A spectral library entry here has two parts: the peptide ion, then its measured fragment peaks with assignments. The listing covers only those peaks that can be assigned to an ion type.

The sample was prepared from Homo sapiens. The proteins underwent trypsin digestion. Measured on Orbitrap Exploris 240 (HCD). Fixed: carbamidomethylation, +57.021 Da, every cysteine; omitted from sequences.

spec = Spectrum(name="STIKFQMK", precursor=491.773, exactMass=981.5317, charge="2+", peaks=[
    (101.0712,4.2,"imm Q"),
    (101.1075,3.2,"imm K"),
    (104.0531,14.4,"imm M"),
    (120.0808,17.5,"imm F"),
    (129.1022,100.0,"y1-H2O"),
    (130.0861,29.6,"y1-NH3"),
    (147.1125,39.6,"y1"),
    (161.0918,23.8,"a2"),
    (171.0762,6.4,"b2-H2O"),
    (187.1438,28.7,"internal-TI-CO"),
    (189.0867,25.0,"b2"),
    (215.1383,11.4,"internal-TI"),
    (242.1866,8.4,"internal-IK"),
    (260.1428,4.2,"y2-H2O"),
    (276.1343,15.8,"internal-FQ"),
    (278.1526,21.4,"y2"),
    (284.1590,11.9,"b3-H2O"),
    (341.1903,6.1,"y5++"),
    (388.2007,5.5,"y3-H2O"),
    (389.1828,8.9,"y3-NH3"),
    (397.7329,9.4,"y6++"),
    (404.2283,5.0,"internal-KFQ"),
    (406.2118,6.8,"y3"),
    (407.1712,3.2,"internal-FQM"),
    (448.2549,3.7,"y7++"),
    (482.7670,4.4,"prec-H2O++"),
    (483.2628,4.0,"prec-NH3++"),
    (517.3111,2.7,"internal-IKFQ"),
    (535.2692,6.8,"y4-H2O"),
    (553.2794,43.4,"y4"),
    (559.3193,4.4,"b5-H2O"),
    (577.3298,4.6,"b5"),
    (664.3472,3.4,"y5-NH3"),
    (681.3740,54.9,"y5"),
    (687.3831,2.9,"b6-H2O"),
    (705.3915,7.3,"b6"),
    (794.4598,25.1,"y6")
])
Estimated confidence: 0.99

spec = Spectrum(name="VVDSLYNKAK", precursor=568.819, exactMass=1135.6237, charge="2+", peaks=[
    (129.1021,42.7,"y1-H2O"),
    (130.0860,6.9,"y1-NH3"),
    (136.0755,51.3,"imm Y"),
    (147.1124,10.9,"y1"),
    (171.1489,100.0,"a2"),
    (199.1439,29.2,"b2"),
    (203.0658,4.4,"internal-DS"),
    (218.1494,5.1,"y2"),
    (243.1454,7.8,"internal-NK"),
    (278.1129,5.0,"internal-YN"),
    (298.1389,6.8,"internal-DSL-H2O"),
    (302.1344,4.1,"internal-VDS"),
    (314.1692,8.6,"b3"),
    (316.1490,6.0,"internal-DSL"),
    (346.2441,8.1,"y3"),
    (368.7218,3.2,"y6++"),
    (401.2021,3.0,"b4"),
    (406.2074,4.9,"internal-YNK"),
    (412.2344,4.8,"y7++"),
    (460.2891,11.2,"y4"),
    (469.7502,8.9,"y8++"),
    (477.2456,4.6,"internal-YNKA"),
    (479.2114,3.9,"internal-DSLY"),
    (519.2827,7.0,"y9++"),
    (623.3465,21.1,"y5"),
    (677.3525,5.3,"b6"),
    (736.4281,8.4,"y6"),
    (806.4484,3.0,"y7-NH3"),
    (823.4644,18.9,"y7"),
    (920.4768,7.5,"y8-H2O"),
    (921.4702,8.3,"y8-NH3"),
    (938.4933,62.9,"y8"),
    (1037.5520,9.0,"y9")
])
Estimated confidence: 0.99

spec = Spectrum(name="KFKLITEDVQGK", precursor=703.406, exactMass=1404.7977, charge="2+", peaks=[
    (101.0709,5.0,"imm Q"),
    (120.0810,12.2,"imm F"),
    (129.1021,100.0,"y1-H2O"),
    (147.1125,10.2,"y1"),
    (204.1339,20.7,"y2"),
    (276.1695,20.4,"b2"),
    (314.1828,9.7,"y3-H2O"),
    (315.1653,6.3,"y3-NH3"),
    (332.1916,10.3,"y3"),
    (389.2543,5.6,"internal-FKL"),
    (404.2654,5.8,"b3"),
    (431.2601,11.2,"y4"),
    (499.3376,9.9,"b4-H2O"),
    (517.3478,5.9,"b4"),
    (565.8247,14.8,"y10++"),
    (630.4299,9.1,"b5"),
    (639.3519,4.7,"y11++"),
    (675.3272,7.2,"y6"),
    (776.3771,29.3,"y7"),
    (1002.5539,22.1,"y9"),
    (1074.6036,6.3,"b9"),
    (1130.6307,9.2,"y10"),
    (1277.6938,6.0,"y11"),
    (1278.7052,6.2,"y11 M+1")
])
Estimated confidence: 0.99

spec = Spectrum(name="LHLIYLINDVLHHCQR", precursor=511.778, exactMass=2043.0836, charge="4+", peaks=[
    (110.0712,100.0,"imm H"),
    (136.0753,33.7,"imm Y"),
    (175.1188,15.0,"y1"),
    (223.1562,19.1,"a2"),
    (230.0760,27.5,"internal-ND"),
    (251.1494,56.0,"b2"),
    (275.1235,12.6,"internal-HH"),
    (300.6359,8.8,"y4++"),
    (303.1758,7.1,"y2"),
    (329.1440,25.9,"internal-NDV"),
    (350.2163,6.6,"internal-VLH"),
    (364.2329,54.4,"b3"),
    (369.1657,27.8,"y5++"),
    (425.7063,8.0,"y6++"),
    (463.2070,24.8,"y3"),
    (475.2408,17.5,"y7++"),
    (477.3174,25.0,"b4"),
    (527.2982,15.1,"internal-HLIY"),
    (532.7540,22.0,"y8++"),
    (581.2623,18.4,"y9-NH3++"),
    (589.7758,59.0,"y9++"),
    (600.2646,68.5,"y4"),
    (612.3865,14.5,"a5"),
    (637.8026,7.3,"y10-NH3++"),
    (640.3763,76.1,"b5"),
    (646.3196,17.5,"y10++"),
    (725.4684,7.0,"a6"),
    (737.3235,45.7,"y5"),
    (753.4650,42.2,"b6"),
    (850.4049,26.9,"y6")
])
Estimated confidence: 0.99

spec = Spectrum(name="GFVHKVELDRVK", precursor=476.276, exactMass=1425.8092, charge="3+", peaks=[
    (102.0560,8.7,"imm E"),
    (110.0715,77.0,"imm H"),
    (120.0810,100.0,"imm F"),
    (129.1023,83.6,"y1-H2O"),
    (147.1126,27.7,"y1"),
    (177.1023,85.8,"a2"),
    (205.0969,36.9,"b2"),
    (402.2802,12.3,"y3"),
    (408.2445,10.9,"y10+++"),
    (441.2244,13.0,"b4"),
    (562.3323,37.1,"y9++"),
    (611.8621,16.8,"y10++"),
    (759.4358,19.6,"y6"),
    (858.5012,39.2,"y7"),
    (986.5939,30.7,"y8")
])
Estimated confidence: 0.99

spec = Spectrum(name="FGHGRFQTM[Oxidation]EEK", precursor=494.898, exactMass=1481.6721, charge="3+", peaks=[
    (102.0551,19.3,"imm E"),
    (110.0714,54.7,"imm H"),
    (120.0809,100.0,"imm F"),
    (129.1022,99.7,"y1-H2O"),
    (130.0862,40.1,"y1-NH3"),
    (147.1126,45.2,"y1"),
    (177.1022,11.8,"a2"),
    (205.0972,8.3,"b2"),
    (258.1444,24.9,"y2-H2O"),
    (276.1561,17.4,"y2"),
    (342.1579,9.9,"b3"),
    (387.1903,5.9,"y3-H2O"),
    (426.8673,22.5,"y10+++"),
    (445.8740,9.4,"y11+++"),
    (446.2062,11.0,"y11+++ M+1"),
    (466.2252,7.5,"b8++"),
    (473.5627,8.8,"prec-CH4SO+++"),
    (530.7388,7.6,"b9-H2O++"),
    (539.2695,27.1,"y9-CH4SO++"),
    (571.2652,14.1,"y9++"),
    (607.7988,13.2,"y10-CH4SO++"),
    (636.3066,18.3,"y11-CH4SO++"),
    (639.7943,6.4,"y10++"),
    (668.3073,9.7,"y11++")
])
Estimated confidence: 0.99